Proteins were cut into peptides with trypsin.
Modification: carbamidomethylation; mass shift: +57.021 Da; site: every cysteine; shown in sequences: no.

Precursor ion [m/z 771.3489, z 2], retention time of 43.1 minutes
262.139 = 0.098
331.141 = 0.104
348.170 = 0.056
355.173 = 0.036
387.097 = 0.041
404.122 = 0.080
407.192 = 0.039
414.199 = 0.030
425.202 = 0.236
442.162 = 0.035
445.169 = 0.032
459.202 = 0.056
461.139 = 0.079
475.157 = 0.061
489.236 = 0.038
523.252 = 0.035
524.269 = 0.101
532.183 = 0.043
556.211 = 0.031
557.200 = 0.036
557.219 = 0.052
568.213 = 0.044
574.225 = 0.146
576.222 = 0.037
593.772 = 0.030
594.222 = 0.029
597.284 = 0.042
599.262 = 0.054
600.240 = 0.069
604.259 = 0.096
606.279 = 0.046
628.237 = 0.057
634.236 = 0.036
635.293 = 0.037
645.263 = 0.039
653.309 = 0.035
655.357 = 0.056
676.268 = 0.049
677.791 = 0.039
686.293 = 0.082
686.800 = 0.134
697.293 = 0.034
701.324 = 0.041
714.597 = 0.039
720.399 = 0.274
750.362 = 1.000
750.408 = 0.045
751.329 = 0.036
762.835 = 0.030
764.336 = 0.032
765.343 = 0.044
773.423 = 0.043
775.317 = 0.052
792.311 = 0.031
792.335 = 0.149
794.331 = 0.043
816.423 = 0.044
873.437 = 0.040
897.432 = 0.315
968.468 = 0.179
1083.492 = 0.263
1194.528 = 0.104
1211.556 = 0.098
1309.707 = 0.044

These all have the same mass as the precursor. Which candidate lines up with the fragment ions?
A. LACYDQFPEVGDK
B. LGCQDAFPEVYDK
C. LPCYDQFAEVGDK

The answer is B, LGCQDAFPEVYDK. A count of matched b and y ions gives 1 for A, 16 for B and 1 for C.

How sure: almost certain, 99%
Ion assignments: 262.14 -> y2, 331.14 -> b3, 404.12 -> internal CQD, 407.19 -> y3-H2O, 425.20 -> y3, 459.20 -> b4, 475.16 -> internal CQDA, 524.27 -> y4, 556.21 -> b5-H2O, 557.20 -> b5-NH3, 574.23 -> b5, 604.26 -> internal PEVYD, 606.28 -> y10++, 628.24 -> b6-NH3, 635.29 -> y5-H2O, 645.26 -> b6, 653.31 -> y5, 686.29 -> y11++, 686.80 -> y11++ isotope, 750.36 -> y6, 762.84 -> precursor-NH3++, 764.34 -> a7, 792.34 -> b7, 897.43 -> y7, 968.47 -> y8, 1083.49 -> y9, 1194.53 -> y10-NH3, 1211.56 -> y10